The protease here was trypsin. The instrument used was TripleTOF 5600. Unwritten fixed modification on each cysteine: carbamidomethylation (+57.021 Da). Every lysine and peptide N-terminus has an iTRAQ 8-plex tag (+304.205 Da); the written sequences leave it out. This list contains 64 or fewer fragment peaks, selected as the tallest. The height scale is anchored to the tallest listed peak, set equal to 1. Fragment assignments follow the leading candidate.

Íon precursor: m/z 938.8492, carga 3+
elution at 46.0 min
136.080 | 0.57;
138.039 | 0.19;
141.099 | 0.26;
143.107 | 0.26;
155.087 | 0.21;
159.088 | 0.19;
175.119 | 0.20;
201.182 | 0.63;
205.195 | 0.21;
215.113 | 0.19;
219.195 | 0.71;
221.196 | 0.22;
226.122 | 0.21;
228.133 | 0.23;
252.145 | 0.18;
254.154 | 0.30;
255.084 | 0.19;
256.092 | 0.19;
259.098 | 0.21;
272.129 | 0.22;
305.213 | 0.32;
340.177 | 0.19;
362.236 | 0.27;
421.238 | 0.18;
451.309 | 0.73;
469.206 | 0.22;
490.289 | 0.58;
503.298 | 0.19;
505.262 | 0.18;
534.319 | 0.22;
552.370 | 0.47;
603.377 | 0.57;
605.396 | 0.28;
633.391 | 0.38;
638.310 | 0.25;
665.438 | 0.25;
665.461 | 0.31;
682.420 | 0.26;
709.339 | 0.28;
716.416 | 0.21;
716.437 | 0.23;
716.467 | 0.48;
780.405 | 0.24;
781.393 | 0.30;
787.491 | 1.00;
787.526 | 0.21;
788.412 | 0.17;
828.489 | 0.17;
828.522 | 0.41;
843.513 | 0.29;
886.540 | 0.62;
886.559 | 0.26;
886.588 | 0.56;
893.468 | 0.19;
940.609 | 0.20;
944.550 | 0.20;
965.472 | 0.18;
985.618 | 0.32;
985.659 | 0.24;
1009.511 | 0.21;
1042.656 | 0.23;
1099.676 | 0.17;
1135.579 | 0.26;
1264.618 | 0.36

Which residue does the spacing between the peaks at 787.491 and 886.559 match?
The difference is 99.068, which corresponds to valine (V), residue mass 99.068.

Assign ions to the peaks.
y1 +K = 451.309 | y2 +T = 552.370 | y3 +L = 665.461 | y4 +Y = 828.522 | b1 +G = 362.236 | b2 +Q = 490.289 | b3 +I = 603.377 | b4 +L = 716.467 | b5 +A = 787.491 | b6 +V = 886.559 | b7 +V = 985.618 | b8 +G = 1042.656 | b9 +G = 1099.676 | whole tag = 305.213

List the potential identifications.
GQILAVVGGGDTATEEALYLTK, probability 99%

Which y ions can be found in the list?
y1, y2, y3 and y4.